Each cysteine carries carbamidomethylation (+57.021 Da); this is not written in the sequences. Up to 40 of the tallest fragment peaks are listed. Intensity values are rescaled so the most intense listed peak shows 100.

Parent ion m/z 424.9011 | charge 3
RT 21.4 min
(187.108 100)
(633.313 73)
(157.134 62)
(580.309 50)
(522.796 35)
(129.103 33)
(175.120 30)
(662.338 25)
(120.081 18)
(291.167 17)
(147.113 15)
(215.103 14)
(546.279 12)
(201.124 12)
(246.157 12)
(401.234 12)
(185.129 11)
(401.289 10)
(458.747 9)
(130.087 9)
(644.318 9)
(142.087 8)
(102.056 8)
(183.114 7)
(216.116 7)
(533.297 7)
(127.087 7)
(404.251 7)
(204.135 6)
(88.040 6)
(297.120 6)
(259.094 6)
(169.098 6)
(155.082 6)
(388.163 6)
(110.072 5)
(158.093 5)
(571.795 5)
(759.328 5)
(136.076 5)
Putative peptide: LDKDREDILR
P(correct): 0.99
PTMs: none
Explained intensity: 26%
Backbone bonds with an ion: 6 of 9
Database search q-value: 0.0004
Precursor neutral mass: 1271.681 Da
Order taken from the database: R5-D7
Identified fragments:
88.040 → imm(D)
102.056 → imm(E)
158.093 → y1-NH3
175.120 → y1
201.124 → a2
401.234 → y6^2
401.289 → y3
458.747 → y7^2
522.796 → y8^2
571.795 → y9-NH3^2
580.309 → y9^2

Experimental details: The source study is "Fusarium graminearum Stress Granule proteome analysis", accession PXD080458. The sample is from Fusarium graminearum. Conditions of this sample: extract: stress granule-enriched fraction. Digestion protease: trypsin. The mass spectrometer used for acquisition was Q Exactive.